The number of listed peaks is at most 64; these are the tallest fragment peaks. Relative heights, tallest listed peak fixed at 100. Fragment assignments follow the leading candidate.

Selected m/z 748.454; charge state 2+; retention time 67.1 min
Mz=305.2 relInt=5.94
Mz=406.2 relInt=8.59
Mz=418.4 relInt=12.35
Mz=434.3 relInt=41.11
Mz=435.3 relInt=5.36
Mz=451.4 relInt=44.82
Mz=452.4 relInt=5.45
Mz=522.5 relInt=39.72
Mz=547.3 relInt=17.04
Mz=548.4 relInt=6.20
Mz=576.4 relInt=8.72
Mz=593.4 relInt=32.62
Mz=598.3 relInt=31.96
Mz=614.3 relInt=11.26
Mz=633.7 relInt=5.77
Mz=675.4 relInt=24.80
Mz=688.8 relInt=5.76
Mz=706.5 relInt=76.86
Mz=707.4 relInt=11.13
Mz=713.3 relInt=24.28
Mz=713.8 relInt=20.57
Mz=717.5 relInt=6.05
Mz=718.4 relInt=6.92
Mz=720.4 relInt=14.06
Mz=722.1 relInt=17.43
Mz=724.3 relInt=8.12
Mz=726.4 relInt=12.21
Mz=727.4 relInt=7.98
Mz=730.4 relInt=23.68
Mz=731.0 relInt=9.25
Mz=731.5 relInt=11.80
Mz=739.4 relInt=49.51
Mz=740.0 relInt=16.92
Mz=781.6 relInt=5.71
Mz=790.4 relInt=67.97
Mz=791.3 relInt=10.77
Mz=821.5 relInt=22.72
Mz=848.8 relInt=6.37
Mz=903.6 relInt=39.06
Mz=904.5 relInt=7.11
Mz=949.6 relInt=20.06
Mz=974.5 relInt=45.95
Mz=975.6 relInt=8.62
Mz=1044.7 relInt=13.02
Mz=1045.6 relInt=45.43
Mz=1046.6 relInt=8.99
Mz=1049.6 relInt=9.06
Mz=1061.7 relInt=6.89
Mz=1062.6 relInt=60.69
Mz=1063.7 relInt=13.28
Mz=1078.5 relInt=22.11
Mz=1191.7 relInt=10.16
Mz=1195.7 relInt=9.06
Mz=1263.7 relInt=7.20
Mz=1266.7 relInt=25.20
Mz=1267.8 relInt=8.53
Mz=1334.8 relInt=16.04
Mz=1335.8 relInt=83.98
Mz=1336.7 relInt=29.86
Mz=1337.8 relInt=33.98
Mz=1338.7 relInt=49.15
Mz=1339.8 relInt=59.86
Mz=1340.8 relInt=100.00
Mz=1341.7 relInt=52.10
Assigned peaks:
406.2 a1
434.3 b1
435.3 b1 M+1
451.4 y1
452.4 y1 M+1
522.5 y2
547.3 b2
548.4 b2 M+1
576.4 y3-NH3
593.4 y3
675.4 b3
706.5 y4
707.4 y4 M+1
739.4 parent-H2O(2+)
790.4 b4
791.3 b4 M+1
821.5 y5
903.6 b5
904.5 b5 M+1
949.6 y6
974.5 b6
975.6 b6 M+1
1044.7 y7-H2O
1045.6 b7
1046.6 b7 M+1
1062.6 y7
1063.7 y7 M+1
Peptide candidates: {"[TMTpro]-ELQDLAAK[TMTpro]": "very strong, 99%"}
Molecular formula: C54[13C]14H116N12[15N]4O20; Calculated monoisotopic mass: 1494.8903 Da; Explained intensity: 48%; Bond coverage: 7 of 7; Source protein: Uncharacterized protein (KY5_6405c, A0A291QIZ3); Protein positions: 98-105; Residues whose order the peaks leave open: none

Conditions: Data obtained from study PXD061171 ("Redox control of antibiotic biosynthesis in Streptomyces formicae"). The sample was taken from Streptomyces formicae. The sample: material: whole-cell biomass; medium: SFM agar; time: 5 days growth. The protein sample was treated with trypsin for digestion. Tandem mass spectra were obtained on Orbitrap Eclipse by means of CID fragmentation. Fragments were measured at unit resolution, so match them within 0.5 m/z.